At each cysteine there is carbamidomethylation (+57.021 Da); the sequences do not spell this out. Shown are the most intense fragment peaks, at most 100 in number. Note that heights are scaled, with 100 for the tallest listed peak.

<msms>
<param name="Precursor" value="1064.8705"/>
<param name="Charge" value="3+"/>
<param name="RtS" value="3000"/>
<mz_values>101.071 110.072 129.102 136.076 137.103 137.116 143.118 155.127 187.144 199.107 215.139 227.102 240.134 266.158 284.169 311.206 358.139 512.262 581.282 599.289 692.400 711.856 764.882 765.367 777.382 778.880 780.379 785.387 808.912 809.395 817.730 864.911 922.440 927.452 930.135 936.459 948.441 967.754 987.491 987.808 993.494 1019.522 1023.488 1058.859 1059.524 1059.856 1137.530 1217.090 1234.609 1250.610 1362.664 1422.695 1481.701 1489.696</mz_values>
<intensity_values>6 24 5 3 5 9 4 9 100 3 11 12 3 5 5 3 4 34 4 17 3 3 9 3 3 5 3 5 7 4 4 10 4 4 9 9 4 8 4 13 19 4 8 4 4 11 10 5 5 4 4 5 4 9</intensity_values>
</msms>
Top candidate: TIPELSVR[Label:13C(6)15N(4)]PSELEDGHTALNTHSVSPMEK[Label:13C(6)15N(2)] - secure
Modifications: a heavy SILAC label on R8 and a heavy SILAC label on K29 | Molecular formula: C123[13C]12H220N32[15N]6O48S | Mass error: +0.3 ppm | Matched intensity: 67% | Backbone bonds with an ion: 15 of 28 | From protein: Protein RRP5 homolog (PDCD11, Q14690) | Taxon: Homo sapiens | Measured neutral mass: 3191.590 Da
Identified fragments:
| m/z | ion |
|---|---|
| 110.072 | H immonium |
| 137.116 | y1-H2O |
| 155.127 | y1 |
| 187.144 | a2 |
| 199.107 | int PE-CO |
| 215.139 | b2 |
| 227.102 | int PE |
| 266.158 | y2-H2O |
| 284.169 | y2 |
| 358.139 | int PME |
| 512.262 | y4 |
| 581.282 | y5-H2O |
| 599.289 | y5 |
| 711.856 | y13++ |
| 780.379 | y14++ |
| 785.387 | y7 |
| 808.912 | y15++ |
| 922.440 | y8 |
| 927.452 | b17-H2O++ |
| 936.459 | b17++ |
| 987.491 | y18++ |
| 1019.522 | b19-H2O++ |
| 1023.488 | y9 |
| 1058.859 | p-H2O+++ |
| 1137.530 | y10 |
| 1250.610 | y11 |
| 1422.695 | y13 |
| 1489.696 | y27++ |

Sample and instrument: In terms of species, the sample is from Homo sapiens. Sample conditions: strain: HEK293T; material: nuclear extract pull-down; extract: mononucleosome pull-down, in-gel digest; bait: H2AK119ub1 mononucleosome and unmodified H2A mononucleosome mixed. For digestion, trypsin was used. Which instrument and fragmentation? Q Exactive and HCD.